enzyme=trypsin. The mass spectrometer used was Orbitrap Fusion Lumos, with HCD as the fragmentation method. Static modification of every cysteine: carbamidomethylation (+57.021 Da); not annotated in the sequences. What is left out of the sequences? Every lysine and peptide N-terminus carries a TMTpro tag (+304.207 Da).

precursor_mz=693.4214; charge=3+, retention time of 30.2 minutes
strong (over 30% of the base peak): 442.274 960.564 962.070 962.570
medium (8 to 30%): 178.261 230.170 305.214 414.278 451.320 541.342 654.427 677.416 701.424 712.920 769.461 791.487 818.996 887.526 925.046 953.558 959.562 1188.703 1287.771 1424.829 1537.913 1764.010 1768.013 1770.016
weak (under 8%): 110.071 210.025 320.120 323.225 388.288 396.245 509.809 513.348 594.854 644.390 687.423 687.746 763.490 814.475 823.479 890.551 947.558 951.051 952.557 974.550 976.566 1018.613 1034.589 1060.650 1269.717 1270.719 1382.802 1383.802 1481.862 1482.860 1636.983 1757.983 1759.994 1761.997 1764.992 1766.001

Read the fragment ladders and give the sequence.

The precursor ion (m/z 693.4214, charge 3+) has a neutral mass of 2077.242 Da.

y series read C-terminus first; origin at water plus a proton (19.018):
y1 451.320: +432.302 = K(+304.21)
y3 677.416: +226.096 = a gap, perhaps E + P
y5 947.558: +270.142 = a gap, perhaps N + R
y6 1060.650: +113.092 = L/I
y7 1188.703: +128.053 = Q
y8 1287.771: +99.068 = V
y9 1424.829: +137.058 = H
y10 1537.913: +113.084 = L/I
y11 1636.983: +99.070 = V
MH+ minus the last y ion: 441.27 = H with the terminal +304.21

b ladder as read from the N-terminus, with a proton (1.007) as the base:
b1 442.274: +441.267 = H with the terminal +304.21
b2 541.342: +99.068 = V
b3 654.427: +113.085 = L/I
b4 791.487: +137.060 = H
b5 890.551: +99.064 = V
b6 1018.613: +128.062 = Q

Combined: HVLHVQL[270.142][226.096]K. These steps give only the mass of each gap. Any L could be I.

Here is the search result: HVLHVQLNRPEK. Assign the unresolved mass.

- NR: calculated 270.144, observed 270.142
- PE: calculated 226.095, observed 226.096
Its calculated mass is 2077.241 Da, and the precursor gives 2077.242.

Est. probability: 99%
Annotated peaks:
110.071 Imm-H
305.214 intact tag
396.245 b4²⁺
414.278 a1
442.274 b1
451.320 y1
509.809 b6²⁺
513.348 a2
541.342 b2
594.854 y7²⁺
644.390 y8²⁺
654.427 b3
677.416 y3
687.423 precursor-H2O³⁺
687.746 precursor-NH3³⁺
701.424 b9²⁺
712.920 y9²⁺
763.490 a4
769.461 y10²⁺
791.487 b4
814.475 b11²⁺
818.996 y11²⁺
890.551 b5
947.558 y5
1018.613 b6
1060.650 y6
1188.703 y7
1287.771 y8
1424.829 y9
1481.862 b10-NH3
1482.860 b10-NH3 iso1
1537.913 y10
1636.983 y11